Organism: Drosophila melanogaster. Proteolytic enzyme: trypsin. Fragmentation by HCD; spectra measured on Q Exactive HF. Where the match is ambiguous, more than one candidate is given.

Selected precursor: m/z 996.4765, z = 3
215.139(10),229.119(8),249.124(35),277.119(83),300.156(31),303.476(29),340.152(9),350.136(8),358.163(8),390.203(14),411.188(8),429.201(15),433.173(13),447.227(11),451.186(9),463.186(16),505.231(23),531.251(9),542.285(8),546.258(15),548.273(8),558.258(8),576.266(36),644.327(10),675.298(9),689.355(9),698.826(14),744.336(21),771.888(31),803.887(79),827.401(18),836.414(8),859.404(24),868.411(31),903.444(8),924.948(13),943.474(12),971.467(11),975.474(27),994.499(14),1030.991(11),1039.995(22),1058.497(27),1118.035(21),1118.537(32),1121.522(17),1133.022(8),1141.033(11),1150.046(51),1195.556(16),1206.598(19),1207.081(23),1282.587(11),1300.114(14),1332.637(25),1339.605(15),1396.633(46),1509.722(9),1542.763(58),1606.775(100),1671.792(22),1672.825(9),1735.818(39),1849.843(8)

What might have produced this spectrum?
FELDALGYETIEPIGGSHSNITSM[Oxidation]FSR (prob. 0.99)

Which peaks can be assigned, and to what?
744.336 is y6, 971.467 is y8 +NI, 1058.497 is y9 +S, 1195.556 is y10 +H, 1282.587 is y11 +S, 1339.605 is y12 +G, 1396.633 is y13 +G, 698.826 is y13^2, 1509.722 is y14 +I, 1606.775 is y15 +P, 803.887 is y15^2, 1735.818 is y16 +E, 868.411 is y16^2, 924.948 is y17^2 +I, 975.474 is y18^2 +T, 1039.995 is y19^2 +E, 1121.522 is y20^2 +Y, 1150.046 is y21^2 +G, 1206.598 is y22^2 +L, 277.119 is b2 +FE, 390.203 is b3 +L, 505.231 is b4 +D, 576.266 is b5 +A, 689.355 is b6 +L, 994.499 is y9-CH4SO, 1332.637 is y13-CH4SO, 1542.763 is y15-CH4SO, 771.888 is y15-CH4SO^2, 836.414 is y16-CH4SO^2, 859.404 is y16-H2O^2, 943.474 is y18-CH4SO^2, 1030.991 is y19-H2O^2, 1118.035 is y21-CH4SO^2, 1141.033 is y21-H2O^2, 558.258 is b5-H2O, 249.124 is a2, 548.273 is a5, 215.139 is TI internal, 229.119 is LD internal, 300.156 is LDA internal, 340.152 is ELD-H2O internal, 350.136 is GYE internal, 358.163 is ELD internal, 429.201 is ELDA internal, 451.186 is GYET internal, 1118.537 is y21-CH4SO^2 M+1